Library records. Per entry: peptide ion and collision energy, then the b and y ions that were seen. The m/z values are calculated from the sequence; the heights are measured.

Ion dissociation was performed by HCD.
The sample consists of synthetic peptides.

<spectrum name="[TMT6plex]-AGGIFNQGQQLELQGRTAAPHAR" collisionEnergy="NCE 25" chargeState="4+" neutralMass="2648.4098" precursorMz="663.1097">
<mz>120.081 468.760 480.268 528.334 532.789 589.331 620.998 653.852 675.403 710.394 774.424 789.446 838.453 866.964 917.504 930.993 974.526 988.014 1102.584</mz>
<rel_int>250 62 62 937 62 187 62 562 624 812 999 250 375 999 125 250 62 125 62</rel_int>
<ann>"immonium F" "y9^2+" "y4" "b4" "y10^2+" "y11^2+" "y17^3+" "y12^2+" "b5" "y13^2+" "y14^2+" "b6" "y15^2+" "y16^2+" "b7" "y17^2+" "b8" "y18^2+" "b9"</ann>
</spectrum>

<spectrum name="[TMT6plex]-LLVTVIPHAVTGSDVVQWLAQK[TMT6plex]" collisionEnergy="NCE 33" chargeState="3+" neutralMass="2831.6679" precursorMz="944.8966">
<mz>343.254 376.276 456.338 504.334 551.863 555.407 575.371 587.381 636.916 656.454 687.440 688.456 715.950 755.523 759.466 816.980 866.514 868.607 874.535 916.048 934.515 980.077 983.041 1002.593 1039.583 1073.117 1101.662 1129.659 1165.178 1173.756 1200.730 1229.207 1272.824 1315.757 1402.789 1459.811 1560.858 1659.927 1730.964</mz>
<rel_int>101 354 89 278 557 114 582 759 519 126 240 455 114 417 101 771 531 999 430 468 38 417 228 354 25 101 266 63 51 25 89 13 13 51 51 114 139 51 38</rel_int>
<ann>"b1" "y1" "b2" "y2" "b8^2+" "b3" "y3" "b9^2+" "b10^2+" "b4" "b11^2+" "y4" "b12^2+" "b5" "b13^2+" "b14^2+" "b15^2+" "b6" "y5" "b16^2+" "y15^2+" "b17^2+" "y16^2+" "y6" "y17^2+" "b18^2+" "y7" "b19^2+" "b20^2+" "b9" "y8" "b21^2+" "b10" "y9" "y10" "y11" "y12" "y13" "y14"</ann>
</spectrum>

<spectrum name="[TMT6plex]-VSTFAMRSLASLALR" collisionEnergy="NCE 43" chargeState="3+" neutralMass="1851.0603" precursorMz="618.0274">
<mz>175.119 288.203 329.239 416.271 472.324 493.809 511.786 517.318 555.302 559.356 594.848 611.844 630.393 647.363 664.387 668.382 690.879 718.906 735.424 743.477 747.421 762.422 782.940 830.509 839.482 866.464 1493.835</mz>
<rel_int>999 70 190 110 60 30 100 280 30 190 20 70 300 130 330 40 440 40 350 130 280 160 200 320 90 60 20</rel_int>
<ann>"y1" "y2" "b1" "b2" "y4" "y9^2+" "b7^2+" "b3" "b8^2+" "y5" "y11^2+" "b9^2+" "y6" "b10^2+" "b4" "y12^2+" "b11^2+" "y13^2+" "b5" "y7" "b12^2+" "y14^2+" "b13^2+" "y8" "b14^2+" "b6" "b12"</ann>
</spectrum>

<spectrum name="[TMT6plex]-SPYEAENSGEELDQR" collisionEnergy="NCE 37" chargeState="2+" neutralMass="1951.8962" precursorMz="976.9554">
<mz>175.119 303.178 317.202 418.204 531.289 577.318 660.331 706.361 777.398 846.395 906.441 933.427 1020.484 1047.470 1107.516 1164.537 1176.513 1247.550 1293.580 1376.592 1422.622 1539.656 1636.708 1650.733</mz>
<rel_int>150 999 370 30 70 80 80 190 100 50 110 50 50 80 20 30 50 120 50 50 40 40 180 60</rel_int>
<ann>"y1" "y2" "b1" "y3" "y4" "b3" "y5" "b4" "b5" "y7" "b6" "y8" "b7" "y9" "b8" "b9" "y10" "y11" "b10" "y12" "b11" "y13" "y14" "b13"</ann>
</spectrum>

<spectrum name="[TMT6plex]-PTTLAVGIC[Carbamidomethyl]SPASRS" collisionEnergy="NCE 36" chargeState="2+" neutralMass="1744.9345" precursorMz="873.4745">
<mz>262.151 349.183 428.271 517.273 529.318 604.305 642.402 713.440 764.336 812.508 820.953 869.529 877.420 934.441 982.613 1033.510 1104.547 1142.644 1217.631 1229.676 1318.678</mz>
<rel_int>60 80 500 340 799 130 739 999 150 629 350 649 100 559 250 290 470 90 170 100 150</rel_int>
<ann>"y2" "y3" "b2" "y5" "b3" "y6" "b4" "b5" "y7" "b6" "b14^2+" "b7" "y8" "y9" "b8" "y10" "y11" "b9" "y12" "b10" "y13"</ann>
</spectrum>

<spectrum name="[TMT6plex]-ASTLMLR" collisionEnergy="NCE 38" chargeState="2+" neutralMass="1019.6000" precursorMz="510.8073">
<mz>175.119 288.203 301.207 388.239 419.243 489.287 532.328 602.371 633.375 720.407 733.412 846.496</mz>
<rel_int>999 90 140 60 40 460 50 889 60 170 629 140</rel_int>
<ann>"y1" "y2" "b1" "b2" "y3" "b3" "y4" "b4" "y5" "y6" "b5" "b6"</ann>
</spectrum>

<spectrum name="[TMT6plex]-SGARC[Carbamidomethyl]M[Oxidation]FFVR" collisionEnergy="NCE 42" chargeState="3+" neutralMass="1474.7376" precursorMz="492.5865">
<mz>175.119 274.187 284.666 301.185 317.202 374.224 381.200 421.256 445.261 454.718 528.252 568.324 580.279 601.362 601.786</mz>
<rel_int>999 150 10 270 90 250 170 310 290 90 60 320 20 40 20</rel_int>
<ann>"y1" "y2" "y4^2+" "b4^2+" "b1" "b2" "b5^2+" "y3" "b3" "b6^2+" "b7^2+" "y4" "y9^2+" "b4" "b8^2+"</ann>
</spectrum>

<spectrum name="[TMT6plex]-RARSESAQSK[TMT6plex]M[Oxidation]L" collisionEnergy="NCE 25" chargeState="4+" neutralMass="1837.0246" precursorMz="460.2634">
<mz>132.102 277.166 279.137 362.217 372.542 401.553 426.247 494.280 520.639 558.310 569.651 601.826 636.395 723.427</mz>
<rel_int>53 11 168 32 189 53 11 63 999 179 431 32 32 42</rel_int>
<ann>"y1" "b5^3+" "y2" "y4^2+" "b8^3+" "b9^3+" "y5^2+" "b7^2+" "b10^3+" "b8^2+" "b11^3+" "b9^2+" "y3" "y4"</ann>
</spectrum>

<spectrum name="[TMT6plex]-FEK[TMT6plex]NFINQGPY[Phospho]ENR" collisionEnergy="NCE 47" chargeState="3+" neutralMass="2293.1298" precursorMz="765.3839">
<mz>175.119 289.162 377.239 379.647 408.158 418.204 432.273 489.295 506.281 562.829 619.371 676.392 740.422 758.287 768.932 815.308 1057.410 1124.651</mz>
<rel_int>999 789 470 90 20 110 190 679 420 420 150 130 40 120 40 190 20 30</rel_int>
<ann>"y1" "y2" "b1" "y5^2+" "y6^2+" "y3" "b3^2+" "b4^2+" "b2" "b5^2+" "b6^2+" "b7^2+" "b8^2+" "y5" "b9^2+" "y6" "y8" "b5"</ann>
</spectrum>